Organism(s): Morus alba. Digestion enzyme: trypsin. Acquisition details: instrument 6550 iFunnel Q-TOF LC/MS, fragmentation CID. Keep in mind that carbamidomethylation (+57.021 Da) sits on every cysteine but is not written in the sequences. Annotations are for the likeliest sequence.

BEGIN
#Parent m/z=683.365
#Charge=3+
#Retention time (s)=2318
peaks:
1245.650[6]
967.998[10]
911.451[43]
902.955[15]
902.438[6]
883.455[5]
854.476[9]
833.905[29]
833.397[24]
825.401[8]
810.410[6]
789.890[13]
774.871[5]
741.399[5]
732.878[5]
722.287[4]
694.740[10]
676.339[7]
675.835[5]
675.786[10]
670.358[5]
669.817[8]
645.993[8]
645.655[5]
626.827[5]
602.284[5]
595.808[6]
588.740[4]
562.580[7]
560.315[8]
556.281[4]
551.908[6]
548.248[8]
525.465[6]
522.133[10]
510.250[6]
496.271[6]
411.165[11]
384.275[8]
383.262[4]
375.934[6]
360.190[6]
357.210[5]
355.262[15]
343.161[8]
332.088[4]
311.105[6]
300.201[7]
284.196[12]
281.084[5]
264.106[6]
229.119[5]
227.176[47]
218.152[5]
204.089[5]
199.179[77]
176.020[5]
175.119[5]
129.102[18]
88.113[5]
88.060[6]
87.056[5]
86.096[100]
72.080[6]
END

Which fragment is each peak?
{"72.080": "imm. V", "86.096": "imm. L/I", "87.056": "imm. N", "175.119": "y1", "199.179": "a2", "227.176": "b2", "284.196": "b3", "357.210": "int. IGVS", "383.262": "b4", "496.271": "y9^2+", "560.315": "y10^2+", "670.358": "y6", "675.835": "y13^2+", "676.339": "y13^2+ isotope", "732.878": "y14^2+", "741.399": "y7", "789.890": "y15^2+", "825.401": "b9-NH3", "833.397": "y16^2+", "833.905": "y16^2+ isotope", "854.476": "y8", "902.438": "y18-H2O^2+", "902.955": "y18-NH3^2+", "911.451": "y18^2+", "967.998": "y19^2+", "1245.650": "y12-H2O"}

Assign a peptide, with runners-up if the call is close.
{"IIGVSNNSGSQHLATLSGHR": "confident"}